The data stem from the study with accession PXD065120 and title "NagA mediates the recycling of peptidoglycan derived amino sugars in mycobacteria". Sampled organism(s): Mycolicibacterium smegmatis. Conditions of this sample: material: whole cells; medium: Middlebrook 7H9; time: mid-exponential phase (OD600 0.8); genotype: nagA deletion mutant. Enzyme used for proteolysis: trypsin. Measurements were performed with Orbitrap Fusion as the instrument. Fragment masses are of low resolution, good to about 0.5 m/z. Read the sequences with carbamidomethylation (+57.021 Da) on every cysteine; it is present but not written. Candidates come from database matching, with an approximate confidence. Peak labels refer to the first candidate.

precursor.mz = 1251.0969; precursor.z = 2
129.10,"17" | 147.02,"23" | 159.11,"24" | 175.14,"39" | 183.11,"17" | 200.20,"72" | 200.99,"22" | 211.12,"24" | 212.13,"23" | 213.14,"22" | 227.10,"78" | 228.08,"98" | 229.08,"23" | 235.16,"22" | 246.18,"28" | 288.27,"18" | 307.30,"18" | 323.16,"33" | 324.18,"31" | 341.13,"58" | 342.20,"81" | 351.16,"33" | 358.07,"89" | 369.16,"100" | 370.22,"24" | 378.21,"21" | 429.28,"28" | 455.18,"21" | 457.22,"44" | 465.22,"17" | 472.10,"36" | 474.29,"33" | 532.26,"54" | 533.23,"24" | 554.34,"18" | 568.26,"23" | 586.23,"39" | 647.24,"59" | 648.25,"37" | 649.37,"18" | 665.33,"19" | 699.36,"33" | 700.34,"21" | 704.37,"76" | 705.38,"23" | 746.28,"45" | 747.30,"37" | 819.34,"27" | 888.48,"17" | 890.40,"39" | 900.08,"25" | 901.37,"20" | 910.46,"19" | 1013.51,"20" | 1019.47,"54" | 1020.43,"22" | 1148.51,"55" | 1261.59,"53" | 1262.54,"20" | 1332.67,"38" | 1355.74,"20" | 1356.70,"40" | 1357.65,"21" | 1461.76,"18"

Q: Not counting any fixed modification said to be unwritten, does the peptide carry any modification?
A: No, there is none to report.

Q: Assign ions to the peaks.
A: 175.14: y(1) +R; 288.27: y(2) +L; 474.29: y(3) +W; 704.37: y(5) +TE; 819.34: y(6) +D; 890.40: y(7) +A; 1019.47: y(8) +E; 1148.51: y(9) +E; 1261.59: y(10) +L; 1332.67: y(11) +A; 1461.76: y(12) +E; 228.08: b(2) +NL; 342.20: b(3) +N; 568.26: b(5) +PE; 699.36: b(6) +M; 457.22: y(3)-NH3; 211.12: b(2)-NH3; 910.46: b(8)-NH3; 200.20: a(2); 159.11: immonium W; 705.38: y(5)+i; 1020.43: y(8)+i; 1262.54: y(10)+i

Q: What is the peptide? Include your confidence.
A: NLNPEMVEIEALEEADTEWLR
Probability: 0.99

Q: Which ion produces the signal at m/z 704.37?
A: m/z 704.37 is labelled y(5), which refers to the last 5 residues (TEWLR), charge 1+.

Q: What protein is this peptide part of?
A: Ferredoxin-dependent glutamate synthase 1 (MSMEG_6459, A0R684), residues 1455 to 1475; it is shared, with other genes numbering 1.

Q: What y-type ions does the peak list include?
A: y1, y2, y3, y5, y6, y7, y8, y9, y10, y11 and y12.

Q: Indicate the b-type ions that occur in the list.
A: b2, b3, b5 and b6.